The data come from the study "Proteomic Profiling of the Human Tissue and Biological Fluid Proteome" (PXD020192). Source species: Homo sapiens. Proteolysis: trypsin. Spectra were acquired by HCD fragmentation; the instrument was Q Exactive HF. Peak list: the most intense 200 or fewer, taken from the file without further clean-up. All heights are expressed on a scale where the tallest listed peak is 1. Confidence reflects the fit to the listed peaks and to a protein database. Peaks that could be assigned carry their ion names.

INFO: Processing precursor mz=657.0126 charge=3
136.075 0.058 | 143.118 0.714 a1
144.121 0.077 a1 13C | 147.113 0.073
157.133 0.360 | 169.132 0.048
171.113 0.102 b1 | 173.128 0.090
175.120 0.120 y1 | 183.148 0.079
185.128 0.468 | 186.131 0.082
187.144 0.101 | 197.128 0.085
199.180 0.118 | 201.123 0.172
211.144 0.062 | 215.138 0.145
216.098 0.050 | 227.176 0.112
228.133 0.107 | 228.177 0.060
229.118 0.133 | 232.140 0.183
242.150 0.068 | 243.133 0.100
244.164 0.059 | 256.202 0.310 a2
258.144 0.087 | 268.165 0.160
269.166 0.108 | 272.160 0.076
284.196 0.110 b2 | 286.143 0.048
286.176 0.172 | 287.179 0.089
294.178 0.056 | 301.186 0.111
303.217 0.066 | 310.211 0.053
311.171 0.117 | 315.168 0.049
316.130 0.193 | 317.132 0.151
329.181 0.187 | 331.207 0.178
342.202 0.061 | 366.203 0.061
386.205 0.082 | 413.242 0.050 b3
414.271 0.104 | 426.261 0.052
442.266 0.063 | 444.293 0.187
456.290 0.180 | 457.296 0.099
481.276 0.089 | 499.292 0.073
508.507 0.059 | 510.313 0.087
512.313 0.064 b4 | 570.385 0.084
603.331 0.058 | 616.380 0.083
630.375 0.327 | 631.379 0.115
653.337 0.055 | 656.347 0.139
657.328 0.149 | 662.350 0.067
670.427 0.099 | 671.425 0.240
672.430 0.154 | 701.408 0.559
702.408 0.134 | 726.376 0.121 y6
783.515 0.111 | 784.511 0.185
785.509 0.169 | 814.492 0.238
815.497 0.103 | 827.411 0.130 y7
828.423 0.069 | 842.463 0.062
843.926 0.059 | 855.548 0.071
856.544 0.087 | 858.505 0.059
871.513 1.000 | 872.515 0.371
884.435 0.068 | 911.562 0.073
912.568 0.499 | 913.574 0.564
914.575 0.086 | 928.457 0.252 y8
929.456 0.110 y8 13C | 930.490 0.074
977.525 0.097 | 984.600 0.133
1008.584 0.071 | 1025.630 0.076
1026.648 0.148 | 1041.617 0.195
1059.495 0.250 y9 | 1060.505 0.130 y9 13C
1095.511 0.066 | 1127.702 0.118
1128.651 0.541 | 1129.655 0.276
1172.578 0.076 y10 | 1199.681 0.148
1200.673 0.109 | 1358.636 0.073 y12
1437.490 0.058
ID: [Carbamidomethyl]-IIEVVDAIMTTAQSHQR
Confidence in the match: leaning